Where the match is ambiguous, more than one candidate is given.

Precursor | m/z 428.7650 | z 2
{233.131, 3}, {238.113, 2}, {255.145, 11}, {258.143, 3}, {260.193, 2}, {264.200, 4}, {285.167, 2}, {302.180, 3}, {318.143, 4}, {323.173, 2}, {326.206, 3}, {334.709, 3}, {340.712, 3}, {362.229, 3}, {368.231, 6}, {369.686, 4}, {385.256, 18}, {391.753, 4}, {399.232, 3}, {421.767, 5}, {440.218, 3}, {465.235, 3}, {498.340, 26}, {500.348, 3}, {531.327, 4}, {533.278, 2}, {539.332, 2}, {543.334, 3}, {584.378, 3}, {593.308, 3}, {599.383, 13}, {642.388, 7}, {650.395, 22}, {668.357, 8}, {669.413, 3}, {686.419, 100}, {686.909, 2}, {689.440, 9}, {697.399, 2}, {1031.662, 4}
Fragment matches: 385.256 is y3+ +LPR | 498.340 is y4+ +L | 599.383 is y5+ +T | 686.419 is y6+ +S | 258.143 is b3+ +GIS | 255.145 is y2-NH3+ | 368.231 is y3-NH3+ | 334.709 is y6-H2O++
Likeliest peptide: GISTLLPR, probability 99%
Modified residues: none; Molecular formula: C38H69N11O11; Error: -2.7 ppm; Matched intensity: 58%; Precursor neutral mass: 855.515 Da

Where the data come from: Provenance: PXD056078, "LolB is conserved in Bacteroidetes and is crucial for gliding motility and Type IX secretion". The material is from Flavobacterium johnsoniae. Peptides were produced with trypsin as the protease. These spectra were measured on timsTOF Pro.